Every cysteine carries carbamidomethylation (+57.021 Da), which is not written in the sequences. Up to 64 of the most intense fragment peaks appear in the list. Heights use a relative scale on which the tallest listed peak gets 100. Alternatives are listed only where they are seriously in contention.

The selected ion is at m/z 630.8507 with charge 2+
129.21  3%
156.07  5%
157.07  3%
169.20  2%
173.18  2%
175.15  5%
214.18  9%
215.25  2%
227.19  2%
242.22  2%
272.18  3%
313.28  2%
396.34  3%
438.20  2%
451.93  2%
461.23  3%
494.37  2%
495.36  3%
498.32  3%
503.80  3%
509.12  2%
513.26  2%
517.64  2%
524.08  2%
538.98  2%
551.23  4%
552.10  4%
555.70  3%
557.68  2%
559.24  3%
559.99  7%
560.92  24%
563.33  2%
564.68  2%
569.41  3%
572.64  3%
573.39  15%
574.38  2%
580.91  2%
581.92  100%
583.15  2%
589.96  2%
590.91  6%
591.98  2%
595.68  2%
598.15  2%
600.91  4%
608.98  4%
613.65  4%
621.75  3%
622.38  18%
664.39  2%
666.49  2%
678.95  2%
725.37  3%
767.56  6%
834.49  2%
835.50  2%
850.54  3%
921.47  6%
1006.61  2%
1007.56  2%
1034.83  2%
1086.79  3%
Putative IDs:
  RRT[+79.9663]PTPLALR 0.95
  RRTPT[+79.9663]PLALR 0.05
Modified residues: phosphorylation on T3
Precursor error: +0.4 ppm
Explained intensity: 43%
Bond coverage: 3 of 9
Protein match: Ankyrin-1 (ANK1, P16157)
Residues: 1376-1385
Organism: Homo sapiens
Order taken from the database: R1-T3, P4-T5, P6-L9
Fragment ions under the best match:
- a1, 129.21
- y1, 175.15
- b3-H3PO4, 396.34
- y9-H3PO4 2+, 503.80
- y5, 569.41
- b4-H2O, 573.39
- precursor-H3PO4 2+, 581.92
- y7, 767.56
- y8-H3PO4, 850.54
- y9-H3PO4, 1006.61

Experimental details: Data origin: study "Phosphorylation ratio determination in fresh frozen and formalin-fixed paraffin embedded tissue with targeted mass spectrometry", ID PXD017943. Derived from Homo sapiens. The study tests whether targeted parallel reaction monitoring (PRM) can determine phosphorylation ratios of selected phosphosites (AHNAK, CAMK2D, EIF4B, EGFR) in formalin-fixed paraffin-embedded (FFPE) tissue as well as in fresh frozen (FF) tissue. Normal brain and glioblastoma tissues were processed in parallel as FF and FFPE, with stable isotope labelled peptide spikes and repeated processing and injections to assess reproducibility. Conditions of this sample: material: formalin-fixed paraffin-embedded brain tissue; clinical group: glioblastoma multiforme. Acquisition was done on Orbitrap Fusion Lumos. Fragment tolerance: 0.5 m/z.